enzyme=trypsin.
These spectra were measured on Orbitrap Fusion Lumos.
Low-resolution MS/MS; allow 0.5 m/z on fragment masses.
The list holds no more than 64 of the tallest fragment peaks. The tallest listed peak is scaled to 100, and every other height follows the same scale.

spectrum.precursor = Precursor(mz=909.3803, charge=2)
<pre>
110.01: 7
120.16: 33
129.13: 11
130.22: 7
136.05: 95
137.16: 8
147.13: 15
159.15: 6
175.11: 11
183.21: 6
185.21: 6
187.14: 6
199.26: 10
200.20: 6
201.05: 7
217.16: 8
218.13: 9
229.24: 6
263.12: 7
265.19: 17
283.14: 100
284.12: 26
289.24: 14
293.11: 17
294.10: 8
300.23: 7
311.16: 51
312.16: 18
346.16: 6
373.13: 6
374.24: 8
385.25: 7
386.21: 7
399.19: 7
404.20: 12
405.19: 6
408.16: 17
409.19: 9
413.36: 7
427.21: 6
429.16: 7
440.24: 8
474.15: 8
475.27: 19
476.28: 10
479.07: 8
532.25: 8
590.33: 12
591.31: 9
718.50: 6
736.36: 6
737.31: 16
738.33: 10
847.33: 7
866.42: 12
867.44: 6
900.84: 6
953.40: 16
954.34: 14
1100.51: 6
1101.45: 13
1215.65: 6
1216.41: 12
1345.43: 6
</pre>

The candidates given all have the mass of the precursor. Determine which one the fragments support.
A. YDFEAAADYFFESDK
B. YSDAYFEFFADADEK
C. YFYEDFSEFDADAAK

The answer is C. The counts of b and y ions that match are 1 for A, 1 for B and 14 for C.

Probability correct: 99%
Fragment matches: 147.13 is y1 | 218.13 is y2 | 289.24 is y3 | 404.20 is y4 | 475.27 is y5 | 590.33 is y6 | 737.31 is y7 | 866.42 is y8 | 953.40 is y9 | 1100.51 is y10 | 1215.65 is y11 | 311.16 is b2 | 474.15 is b3 | 129.13 is y1-H2O | 201.05 is y2-NH3 | 293.11 is b2-H2O | 847.33 is b6-H2O | 283.14 is a2 | 120.16 is F immonium | 738.33 is y7 13C | 867.44 is y8 13C